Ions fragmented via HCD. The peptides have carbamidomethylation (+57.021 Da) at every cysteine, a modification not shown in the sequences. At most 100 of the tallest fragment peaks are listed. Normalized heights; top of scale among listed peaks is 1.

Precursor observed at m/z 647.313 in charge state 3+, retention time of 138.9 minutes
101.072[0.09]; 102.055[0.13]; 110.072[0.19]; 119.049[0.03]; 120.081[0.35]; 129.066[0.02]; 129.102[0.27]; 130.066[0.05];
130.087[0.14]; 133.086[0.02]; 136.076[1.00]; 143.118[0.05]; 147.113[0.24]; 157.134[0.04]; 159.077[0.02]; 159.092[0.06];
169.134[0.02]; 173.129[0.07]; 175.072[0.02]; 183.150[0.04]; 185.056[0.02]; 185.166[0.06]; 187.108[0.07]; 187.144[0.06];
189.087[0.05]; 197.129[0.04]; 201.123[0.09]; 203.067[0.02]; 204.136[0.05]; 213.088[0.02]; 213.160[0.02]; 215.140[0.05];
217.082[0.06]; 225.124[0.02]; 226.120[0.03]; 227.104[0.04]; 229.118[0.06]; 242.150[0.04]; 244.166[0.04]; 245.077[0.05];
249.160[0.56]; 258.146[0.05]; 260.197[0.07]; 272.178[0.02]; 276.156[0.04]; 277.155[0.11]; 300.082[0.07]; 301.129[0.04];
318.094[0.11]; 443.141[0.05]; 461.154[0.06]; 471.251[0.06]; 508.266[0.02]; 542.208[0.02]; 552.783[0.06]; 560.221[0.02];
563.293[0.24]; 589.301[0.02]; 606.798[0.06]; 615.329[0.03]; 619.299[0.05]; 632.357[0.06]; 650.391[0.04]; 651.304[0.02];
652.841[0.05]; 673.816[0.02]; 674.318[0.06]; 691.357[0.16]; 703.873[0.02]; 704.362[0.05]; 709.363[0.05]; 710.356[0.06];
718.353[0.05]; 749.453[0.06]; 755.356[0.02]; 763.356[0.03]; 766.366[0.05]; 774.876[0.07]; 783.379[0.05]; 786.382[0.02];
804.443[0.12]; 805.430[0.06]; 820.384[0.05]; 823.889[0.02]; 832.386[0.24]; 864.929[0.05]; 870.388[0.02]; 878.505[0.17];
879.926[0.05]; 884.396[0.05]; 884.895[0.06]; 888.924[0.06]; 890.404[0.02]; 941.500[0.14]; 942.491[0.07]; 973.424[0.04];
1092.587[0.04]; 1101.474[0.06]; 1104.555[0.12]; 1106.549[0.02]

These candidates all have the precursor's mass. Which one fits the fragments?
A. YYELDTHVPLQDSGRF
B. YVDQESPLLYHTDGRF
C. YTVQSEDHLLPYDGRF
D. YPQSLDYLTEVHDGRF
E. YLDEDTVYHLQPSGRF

(E)
b and y ions matched in the spectrum: 1 for A, 1 for B, 1 for C, 2 for D and 13 for E.

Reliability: 99%
Ions assigned: imm. Y = 136.076; a2 = 249.160; imm. F = 120.081; y14²⁺ = 832.386; y5 = 563.293; imm. H = 110.072; y6 = 691.357; y8 = 941.500; imm. E = 102.055; y9 = 1104.555; y7 = 804.443; b2 = 277.155; int TV = 201.123; imm. Q = 101.072; y13²⁺ = 774.876; int TV-CO = 173.129; int DT = 217.082; y9²⁺ = 552.783; y8²⁺ = 471.251; y15²⁺ = 888.924; y12²⁺ = 710.356; int LD = 229.118; y6-NH3 = 674.318; int DEDT = 461.154; y11²⁺ = 652.841; y15-H2O²⁺ = 879.926; int DT-CO = 189.087; int DE = 245.077; y13-NH3²⁺ = 766.366; int LQ = 242.150; int YH = 301.129; int QP = 226.120